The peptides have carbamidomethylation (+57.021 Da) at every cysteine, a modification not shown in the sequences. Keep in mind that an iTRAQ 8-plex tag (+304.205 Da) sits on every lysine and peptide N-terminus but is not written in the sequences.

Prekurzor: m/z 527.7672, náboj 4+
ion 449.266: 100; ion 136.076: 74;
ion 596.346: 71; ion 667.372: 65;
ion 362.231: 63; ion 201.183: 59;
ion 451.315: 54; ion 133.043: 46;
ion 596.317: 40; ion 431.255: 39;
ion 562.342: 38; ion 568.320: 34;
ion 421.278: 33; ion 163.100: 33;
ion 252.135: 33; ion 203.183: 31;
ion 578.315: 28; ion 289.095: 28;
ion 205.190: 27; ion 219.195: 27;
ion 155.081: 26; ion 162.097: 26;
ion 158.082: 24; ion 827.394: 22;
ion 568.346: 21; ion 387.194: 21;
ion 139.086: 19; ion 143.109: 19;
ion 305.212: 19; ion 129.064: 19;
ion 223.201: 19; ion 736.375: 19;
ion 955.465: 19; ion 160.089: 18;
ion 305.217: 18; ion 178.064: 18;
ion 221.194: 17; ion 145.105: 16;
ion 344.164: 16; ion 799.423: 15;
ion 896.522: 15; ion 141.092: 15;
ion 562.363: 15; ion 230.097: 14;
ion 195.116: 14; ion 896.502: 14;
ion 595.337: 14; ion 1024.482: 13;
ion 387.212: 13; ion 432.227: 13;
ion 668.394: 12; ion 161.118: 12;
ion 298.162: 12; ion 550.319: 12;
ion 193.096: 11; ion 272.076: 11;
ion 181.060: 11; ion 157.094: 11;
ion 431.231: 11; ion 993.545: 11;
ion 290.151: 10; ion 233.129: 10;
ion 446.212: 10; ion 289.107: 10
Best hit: GSFACQCPPGYQK - 99%
Modified residues: only the fixed ones
Matched intensity: 50%
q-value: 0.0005
Measured neutral mass: 2107.040 Da
Stretches of unproven order: C7-P8, P9-Q12
Annotated peaks: 451.315 -> y1, 896.522 -> y5, 362.231 -> b1, 449.266 -> b2, 596.346 -> b3, 667.372 -> b4, 827.394 -> b5, 955.465 -> b6, 562.342 -> y2-NH3, 431.255 -> b2-H2O, 578.315 -> b3-H2O, 421.278 -> a2, 568.346 -> a3, 155.081 -> internal PG, 252.135 -> internal PPG, 289.095 -> internal CQ, 133.043 -> Imm-C(cam), 136.076 -> Imm-Y, 305.212 -> cleaved tag

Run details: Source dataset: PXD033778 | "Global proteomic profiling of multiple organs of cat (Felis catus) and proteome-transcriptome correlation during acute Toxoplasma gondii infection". Origin (species): Felis catus. Recorded for this sample: time: 7 days post-infection. The protein sample was treated with trypsin for digestion. Tandem mass spectra were obtained on TripleTOF 5600.